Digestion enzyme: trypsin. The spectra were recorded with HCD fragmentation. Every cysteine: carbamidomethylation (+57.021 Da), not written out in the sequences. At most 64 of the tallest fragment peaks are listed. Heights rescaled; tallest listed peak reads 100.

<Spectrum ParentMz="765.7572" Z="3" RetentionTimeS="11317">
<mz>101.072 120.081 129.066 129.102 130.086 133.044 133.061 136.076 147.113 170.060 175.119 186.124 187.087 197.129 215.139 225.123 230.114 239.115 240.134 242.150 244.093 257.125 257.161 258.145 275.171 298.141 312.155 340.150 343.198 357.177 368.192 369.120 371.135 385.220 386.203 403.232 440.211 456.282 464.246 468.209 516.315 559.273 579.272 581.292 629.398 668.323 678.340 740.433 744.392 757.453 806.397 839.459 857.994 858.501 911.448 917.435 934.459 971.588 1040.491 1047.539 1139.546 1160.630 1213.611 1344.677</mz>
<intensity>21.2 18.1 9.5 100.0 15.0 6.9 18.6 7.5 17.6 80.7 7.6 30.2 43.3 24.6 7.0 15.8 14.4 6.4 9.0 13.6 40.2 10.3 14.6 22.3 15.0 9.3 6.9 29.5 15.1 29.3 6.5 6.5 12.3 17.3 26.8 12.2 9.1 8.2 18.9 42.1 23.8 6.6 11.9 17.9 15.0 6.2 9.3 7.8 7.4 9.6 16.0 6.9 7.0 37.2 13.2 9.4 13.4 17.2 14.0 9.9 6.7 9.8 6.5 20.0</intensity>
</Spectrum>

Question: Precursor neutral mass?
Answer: The calculation (m/z − 1.00728) × 3 returns 2294.250 Da.

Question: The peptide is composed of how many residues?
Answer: The peptide has 20 residues.

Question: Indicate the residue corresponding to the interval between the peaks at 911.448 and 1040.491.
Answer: Taking the difference yields 129.043, in agreement with glutamate (E), residue mass 129.043.

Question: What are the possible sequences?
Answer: (-17.03)-QIDQLSKDEVGKLTQIIQQK
Confidence in the match: 99%

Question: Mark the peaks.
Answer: 101.072 Imm-Q; 129.102 y1-H2O+; 130.086 y1-NH3+; 147.113 y1+; 197.129 a2+; 225.123 b2+; 257.161 y2-H2O+; 258.145 y2-NH3+; 275.171 y2+; 312.155 a3+; 340.150 b3+; 343.198 internal-LTQ; 357.177 internal-IDQ; 385.220 y3-H2O+; 386.203 y3-NH3+; 403.232 y3+; 440.211 a4+; 456.282 internal-LTQI; 468.209 b4+; 516.315 y4+; 581.292 b5+; 629.398 y5+; 668.323 b6+; 740.433 y6-NH3+; 757.453 y6+; 857.994 y15++; 858.501 y7+; 911.448 b8+; 971.588 y8+; 1040.491 b9+; 1139.546 b10+

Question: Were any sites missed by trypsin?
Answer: Cleavage was missed after K7 and K12, for a total of 2.

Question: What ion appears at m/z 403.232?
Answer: The peak at m/z 403.232 is assigned to y3+, which represents the last 3 residues (QQK), charge 1+.